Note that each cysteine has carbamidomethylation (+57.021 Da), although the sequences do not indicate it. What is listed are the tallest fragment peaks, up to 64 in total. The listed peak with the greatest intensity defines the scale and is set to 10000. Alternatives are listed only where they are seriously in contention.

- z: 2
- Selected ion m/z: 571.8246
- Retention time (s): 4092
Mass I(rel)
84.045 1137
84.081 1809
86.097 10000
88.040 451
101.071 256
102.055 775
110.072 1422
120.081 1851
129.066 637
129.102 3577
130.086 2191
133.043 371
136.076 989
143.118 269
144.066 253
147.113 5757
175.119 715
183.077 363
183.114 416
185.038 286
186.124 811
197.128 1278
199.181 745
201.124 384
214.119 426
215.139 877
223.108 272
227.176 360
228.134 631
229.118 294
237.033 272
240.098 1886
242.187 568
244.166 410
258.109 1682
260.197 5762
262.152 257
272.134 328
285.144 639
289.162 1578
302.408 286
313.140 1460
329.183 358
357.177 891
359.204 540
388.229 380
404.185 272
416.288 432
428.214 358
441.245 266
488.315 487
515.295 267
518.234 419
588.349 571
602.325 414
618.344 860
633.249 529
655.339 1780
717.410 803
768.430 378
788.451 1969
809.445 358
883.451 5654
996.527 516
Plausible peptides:
- [+42.0106]-RLEVDIDIK: 70%
- something else: 30%
Measured neutral mass: 1141.635 Da
Assigned peaks:
  84.045 immonium E-18
  84.081 immonium K-17
  86.097 immonium L/I
  88.040 immonium D
  102.055 immonium E
  129.102 y1-18
  130.086 y1-17
  147.113 y1
  201.124 internal-EV-28
  229.118 internal-EV
  242.187 y2-18
  260.197 y2
  441.245 b3
  655.339 b5
  768.430 b6
  883.451 b7
  996.527 b8

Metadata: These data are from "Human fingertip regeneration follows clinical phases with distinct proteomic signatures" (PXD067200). This one is from Homo sapiens. Human fingertip amputations were treated with a silicone finger cap with a reservoir from which wound fluid was collected at regular intervals during regeneration. Wound fluid proteomes were profiled by gel-based LC-MS/MS to characterize four clinically defined regeneration phases (coagulation, hypergranulation, proliferation, epithelialization). Each wound fluid sample was separated on a gel and cut into several regions that were measured separately. Sample details: material: wound fluid; clinical group: fingertip amputation wound; treatment: silicone finger cap. Proteolytic enzyme: trypsin. Instrument: Q Exactive HF.